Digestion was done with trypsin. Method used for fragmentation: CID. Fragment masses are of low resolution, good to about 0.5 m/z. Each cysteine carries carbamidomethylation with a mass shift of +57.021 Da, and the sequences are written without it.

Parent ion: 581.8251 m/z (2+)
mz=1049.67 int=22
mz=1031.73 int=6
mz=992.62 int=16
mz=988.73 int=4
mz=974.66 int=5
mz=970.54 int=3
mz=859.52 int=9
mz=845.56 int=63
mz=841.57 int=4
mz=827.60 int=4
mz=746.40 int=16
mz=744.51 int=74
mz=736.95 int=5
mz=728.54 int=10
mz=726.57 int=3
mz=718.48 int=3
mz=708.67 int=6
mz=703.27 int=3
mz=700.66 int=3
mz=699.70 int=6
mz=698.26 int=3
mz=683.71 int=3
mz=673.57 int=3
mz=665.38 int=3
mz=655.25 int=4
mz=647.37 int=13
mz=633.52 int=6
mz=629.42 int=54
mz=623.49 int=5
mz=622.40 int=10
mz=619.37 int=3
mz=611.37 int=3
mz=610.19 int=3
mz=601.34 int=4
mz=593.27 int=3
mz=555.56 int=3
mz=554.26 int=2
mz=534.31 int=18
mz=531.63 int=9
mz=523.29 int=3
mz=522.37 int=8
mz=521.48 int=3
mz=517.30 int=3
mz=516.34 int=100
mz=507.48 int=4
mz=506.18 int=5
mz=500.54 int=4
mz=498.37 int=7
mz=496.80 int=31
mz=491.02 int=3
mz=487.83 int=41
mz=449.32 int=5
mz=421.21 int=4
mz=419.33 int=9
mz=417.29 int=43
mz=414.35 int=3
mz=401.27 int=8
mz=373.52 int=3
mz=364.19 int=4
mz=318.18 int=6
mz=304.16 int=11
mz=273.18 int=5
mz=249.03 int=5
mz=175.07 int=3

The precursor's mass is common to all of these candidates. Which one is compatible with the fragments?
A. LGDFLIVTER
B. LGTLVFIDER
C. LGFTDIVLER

Option C: LGFTDIVLER.

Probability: 0.99
Identified fragments:
| m/z | ion |
|---|---|
| 175.07 | y1 |
| 304.16 | y2 |
| 318.18 | b3 |
| 401.27 | b4-H2O |
| 417.29 | y3 |
| 419.33 | b4 |
| 487.83 | y8-H2O²⁺ |
| 496.80 | y8²⁺ |
| 498.37 | y4-H2O |
| 516.34 | y4 |
| 517.30 | y4 M+1 |
| 534.31 | b5 |
| 619.37 | a6 |
| 629.42 | y5 |
| 647.37 | b6 |
| 718.48 | a7 |
| 728.54 | b7-H2O |
| 744.51 | y6 |
| 746.40 | b7 |
| 827.60 | y7-H2O |
| 841.57 | b8-H2O |
| 845.56 | y7 |
| 859.52 | b8 |
| 970.54 | b9-H2O |
| 974.66 | y8-H2O |
| 992.62 | y8 |
| 1049.67 | y9 |